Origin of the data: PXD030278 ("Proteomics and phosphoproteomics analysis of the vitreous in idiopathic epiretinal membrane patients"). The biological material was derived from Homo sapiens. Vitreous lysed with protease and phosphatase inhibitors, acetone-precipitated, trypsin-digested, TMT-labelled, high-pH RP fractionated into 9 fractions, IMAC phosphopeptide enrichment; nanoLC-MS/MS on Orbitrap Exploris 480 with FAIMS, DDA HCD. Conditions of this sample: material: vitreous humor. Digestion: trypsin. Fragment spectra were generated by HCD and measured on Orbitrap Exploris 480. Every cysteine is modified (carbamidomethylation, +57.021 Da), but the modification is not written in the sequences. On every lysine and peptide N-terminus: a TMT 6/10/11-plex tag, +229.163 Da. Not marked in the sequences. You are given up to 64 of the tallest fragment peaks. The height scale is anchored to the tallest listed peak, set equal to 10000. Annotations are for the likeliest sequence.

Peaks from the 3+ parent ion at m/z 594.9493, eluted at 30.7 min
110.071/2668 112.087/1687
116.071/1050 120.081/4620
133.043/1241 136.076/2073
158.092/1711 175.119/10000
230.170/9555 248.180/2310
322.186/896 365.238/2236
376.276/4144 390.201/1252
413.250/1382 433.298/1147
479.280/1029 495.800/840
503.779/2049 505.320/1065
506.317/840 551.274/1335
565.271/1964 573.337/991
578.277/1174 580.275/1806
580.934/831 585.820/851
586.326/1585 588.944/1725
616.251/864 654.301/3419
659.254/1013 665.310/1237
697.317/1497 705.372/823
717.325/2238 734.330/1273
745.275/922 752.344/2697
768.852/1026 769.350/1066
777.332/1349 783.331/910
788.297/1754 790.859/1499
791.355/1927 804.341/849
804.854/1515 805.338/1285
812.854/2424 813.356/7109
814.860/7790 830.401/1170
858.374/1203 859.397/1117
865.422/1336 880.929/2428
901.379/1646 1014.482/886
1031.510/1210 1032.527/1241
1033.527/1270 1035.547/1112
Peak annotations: y1 = 175.119 | whole tag = 230.170 | immonium F = 120.081 | y5 = 654.301 | b5 = 752.344 | y6-NH3 = 788.297 | p-H2O+++ = 588.944 | y1-NH3 = 158.092 | immonium R-NH3 = 112.087 | y7-NH3 = 901.379 | y12++ = 697.317 | b6 = 865.422 | y6 = 805.338 | b5-H2O = 734.330 | b1 = 390.201 | immonium C(cam) = 133.043 | b4 = 665.310 | y8 = 1031.510 | b3 = 578.277 | y2 = 322.186 | y8-NH3 = 1014.482
Candidates, best first:
1. CSTSSLLEACTFR plus a sodium ion in place of a proton (+21.982 Da), site not determined: 0.90
Protein match: Serotransferrin (TF, P02787)
Location: 684-696
Organism: Homo sapiens